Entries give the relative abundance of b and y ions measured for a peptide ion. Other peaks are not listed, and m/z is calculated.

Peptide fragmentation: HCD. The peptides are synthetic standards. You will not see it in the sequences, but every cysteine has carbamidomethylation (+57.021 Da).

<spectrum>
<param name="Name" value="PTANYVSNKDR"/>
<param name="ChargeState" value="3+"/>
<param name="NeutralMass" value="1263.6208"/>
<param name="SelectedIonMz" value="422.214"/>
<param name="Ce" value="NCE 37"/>
<mz_values>175.119 199.108 266.646 270.145 290.146 310.162 359.696 384.188 418.241 532.284 533.767 547.251 619.316 718.384 847.394 881.448 995.490 1066.528</mz_values>
<intensity_values>45 12 1 8 11 4 3 36 12 16 1 15 100 32 1 13 9 1</intensity_values>
<label>"y1+" "b2+" "y4++" "b3+" "y2+" "y5++" "y6++" "b4+" "y3+" "y4+" "y9++" "b5+" "y5+" "y6+" "b8+" "y7+" "y8+" "y9+"</label>
</spectrum>

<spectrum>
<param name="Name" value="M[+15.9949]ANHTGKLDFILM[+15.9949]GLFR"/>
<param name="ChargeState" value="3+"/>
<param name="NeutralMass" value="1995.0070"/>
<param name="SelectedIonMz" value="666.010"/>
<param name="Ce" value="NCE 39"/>
<mz_values>175.119 219.080 322.187 333.123 435.219 435.271 470.182 492.293 492.732 566.266 571.229 628.251 639.328 752.412 756.346 865.496 869.430 984.457 1131.525</mz_values>
<intensity_values>91 26 20 16 9 12 18 100 39 17 14 14 77 88 35 19 10 14 9</intensity_values>
<label>"y1+" "b2+" "y2+" "b3+" "b8++" "y3+" "b4+" "y4+" "b9++" "b10++" "b5+" "b6+" "y5+" "y6+" "b7+" "y7+" "b8+" "b9+" "b10+"</label>
</spectrum>

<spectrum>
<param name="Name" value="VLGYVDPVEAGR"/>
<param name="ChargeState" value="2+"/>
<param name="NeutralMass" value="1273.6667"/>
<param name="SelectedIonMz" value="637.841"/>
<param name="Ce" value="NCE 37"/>
<mz_values>175.119 213.160 232.140 270.181 303.178 314.674 372.188 432.220 433.245 503.254 531.289 532.313 628.341 647.340 743.368 842.437 1005.500 1062.521 1175.605</mz_values>
<intensity_values>4 19 2 15 10 3 1 3 2 1 2 1 100 1 15 11 3 19 1</intensity_values>
<label>"y1+" "b2+" "y2+" "b3+" "y3+" "y6++" "y7++" "y4+" "b4+" "y9++" "y5+" "b5+" "y6+" "b6+" "y7+" "y8+" "y9+" "y10+" "y11+"</label>
</spectrum>

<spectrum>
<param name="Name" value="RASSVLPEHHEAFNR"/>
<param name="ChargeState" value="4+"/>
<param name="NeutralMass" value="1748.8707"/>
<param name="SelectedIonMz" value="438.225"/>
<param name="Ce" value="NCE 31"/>
<mz_values>175.119 289.162 372.197 379.513 387.188 402.210 436.230 438.890 455.718 501.278 507.267 520.239 568.765 614.362 625.307 636.310 773.369 910.428 1039.470</mz_values>
<intensity_values>6 1 1 16 13 31 6 3 42 100 15 7 87 8 8 25 31 7 2</intensity_values>
<label>"y1+" "y2+" "b10+++" "y9+++" "y6++" "b4+" "y3+" "b12+++" "y7++" "b5+" "y4+" "y8++" "y9++" "b6+" "y10++" "y5+" "y6+" "y7+" "y8+"</label>
</spectrum>

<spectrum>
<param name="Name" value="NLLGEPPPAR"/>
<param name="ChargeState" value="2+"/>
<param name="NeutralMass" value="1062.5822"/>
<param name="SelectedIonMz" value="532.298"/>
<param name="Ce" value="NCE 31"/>
<mz_values>175.119 228.134 269.161 341.218 343.209 398.240 440.262 527.282 537.314 666.357 723.378 818.441 836.462</mz_values>
<intensity_values>4 30 11 22 2 3 6 2 100 5 60 1 42</intensity_values>
<label>"y1+" "b2+" "y5++" "b3+" "y3+" "b4+" "y4+" "b5+" "y5+" "y6+" "y7+" "b8+" "y8+"</label>
</spectrum>